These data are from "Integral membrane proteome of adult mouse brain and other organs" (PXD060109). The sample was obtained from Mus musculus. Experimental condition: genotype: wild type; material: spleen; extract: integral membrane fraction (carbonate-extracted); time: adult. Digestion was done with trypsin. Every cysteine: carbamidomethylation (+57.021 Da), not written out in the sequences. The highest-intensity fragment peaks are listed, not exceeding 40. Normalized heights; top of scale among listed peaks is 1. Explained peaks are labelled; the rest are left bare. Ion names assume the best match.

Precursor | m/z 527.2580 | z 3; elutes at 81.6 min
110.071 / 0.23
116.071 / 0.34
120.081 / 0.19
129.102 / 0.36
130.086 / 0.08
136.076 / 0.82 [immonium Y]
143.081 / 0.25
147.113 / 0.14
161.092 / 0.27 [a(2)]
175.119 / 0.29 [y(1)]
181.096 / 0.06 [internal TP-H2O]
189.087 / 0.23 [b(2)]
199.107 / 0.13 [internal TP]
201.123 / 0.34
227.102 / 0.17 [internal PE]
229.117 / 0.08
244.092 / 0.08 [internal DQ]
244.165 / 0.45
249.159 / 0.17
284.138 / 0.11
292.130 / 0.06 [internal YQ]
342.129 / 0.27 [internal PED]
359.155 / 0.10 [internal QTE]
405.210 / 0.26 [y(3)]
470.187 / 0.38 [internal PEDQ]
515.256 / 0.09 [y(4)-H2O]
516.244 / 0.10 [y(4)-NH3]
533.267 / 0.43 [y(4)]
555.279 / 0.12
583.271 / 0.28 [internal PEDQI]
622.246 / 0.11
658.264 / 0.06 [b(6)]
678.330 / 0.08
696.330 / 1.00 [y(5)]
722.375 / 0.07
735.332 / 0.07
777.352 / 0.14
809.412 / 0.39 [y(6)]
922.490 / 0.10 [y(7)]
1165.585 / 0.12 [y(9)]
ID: STPEDQILYQTER, secure
Modifications: none; Theoretical neutral mass: 1578.7526 Da; Error: -0.2 ppm; Share of listed intensity explained: 63%; Backbone bonds with an ion: 8 of 12; Protein match: Malectin (Mlec, Q6ZQI3); Position in protein: 90-102; Order taken from the database: S1-T2, P3-E4, D5-Q6, T11-E12